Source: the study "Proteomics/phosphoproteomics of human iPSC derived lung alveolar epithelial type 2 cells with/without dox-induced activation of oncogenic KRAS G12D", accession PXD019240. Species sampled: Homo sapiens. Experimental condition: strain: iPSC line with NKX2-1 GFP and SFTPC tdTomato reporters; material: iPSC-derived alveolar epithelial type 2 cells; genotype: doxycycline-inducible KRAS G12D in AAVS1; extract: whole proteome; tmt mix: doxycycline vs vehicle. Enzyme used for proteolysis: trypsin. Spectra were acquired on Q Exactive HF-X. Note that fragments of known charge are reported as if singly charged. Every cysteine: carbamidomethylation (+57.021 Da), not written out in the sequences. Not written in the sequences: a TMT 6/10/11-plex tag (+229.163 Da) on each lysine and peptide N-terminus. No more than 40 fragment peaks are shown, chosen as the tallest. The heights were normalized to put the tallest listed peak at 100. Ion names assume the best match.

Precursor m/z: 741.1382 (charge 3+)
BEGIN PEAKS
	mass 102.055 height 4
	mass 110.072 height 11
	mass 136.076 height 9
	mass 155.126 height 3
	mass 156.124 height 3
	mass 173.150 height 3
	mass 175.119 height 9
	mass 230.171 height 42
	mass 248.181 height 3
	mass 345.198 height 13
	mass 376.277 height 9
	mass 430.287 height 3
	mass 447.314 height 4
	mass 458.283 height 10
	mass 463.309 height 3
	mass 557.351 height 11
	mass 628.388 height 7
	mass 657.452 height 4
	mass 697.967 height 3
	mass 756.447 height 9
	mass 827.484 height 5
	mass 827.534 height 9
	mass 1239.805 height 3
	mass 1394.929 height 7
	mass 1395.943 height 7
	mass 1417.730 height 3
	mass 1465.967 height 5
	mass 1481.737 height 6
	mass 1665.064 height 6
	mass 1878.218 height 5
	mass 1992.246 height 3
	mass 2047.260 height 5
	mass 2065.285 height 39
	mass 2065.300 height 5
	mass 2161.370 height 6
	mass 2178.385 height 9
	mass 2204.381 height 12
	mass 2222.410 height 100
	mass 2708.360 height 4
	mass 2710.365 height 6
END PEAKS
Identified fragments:
175.119,y1
827.534,y5
1394.929,y8
697.967,y8(2+)
1465.967,y9
1665.064,y11
345.198,b1
458.283,b2
557.351,b3
628.388,b4
756.447,b5
827.484,b6
430.287,a2
230.171,cleaved tag
1395.943,y8 iso1
First choice: DLVAQAPLKPKTPR [0.99]
Modified residues: only the fixed ones; Formula: C93[13C]12H180N23[15N]3O25; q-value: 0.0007; Organism: Homo sapiens; Measured neutral mass: 2220.393 Da; Order not shown by the fragments: P7-K9, P10-P13